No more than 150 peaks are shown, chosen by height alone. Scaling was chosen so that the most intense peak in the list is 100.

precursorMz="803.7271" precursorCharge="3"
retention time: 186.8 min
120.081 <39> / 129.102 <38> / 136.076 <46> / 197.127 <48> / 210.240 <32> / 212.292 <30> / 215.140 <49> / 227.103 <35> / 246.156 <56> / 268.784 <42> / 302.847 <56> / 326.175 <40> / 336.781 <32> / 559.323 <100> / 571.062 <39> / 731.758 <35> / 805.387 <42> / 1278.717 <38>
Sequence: EIEAAYPEVSITGMLMDAIEAR
Confidence in the match: about even
Could also be: none close
Neutral mass: 2408.159 Da
Marked peaks: 136.076 = immonium Y; 215.140 = a2; 246.156 = y2; 559.323 = y5; 805.387 = y7

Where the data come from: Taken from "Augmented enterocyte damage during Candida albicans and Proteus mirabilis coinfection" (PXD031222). Species in the dataset: Candida albicans and Proteus mirabilis HI4320. Sample details: strain: HI4320; medium: KBM cell culture medium; treatment: none (unconditioned medium); time: 5 h. Proteins were subjected to digestion with trypsin. Instrument = Q Exactive HF.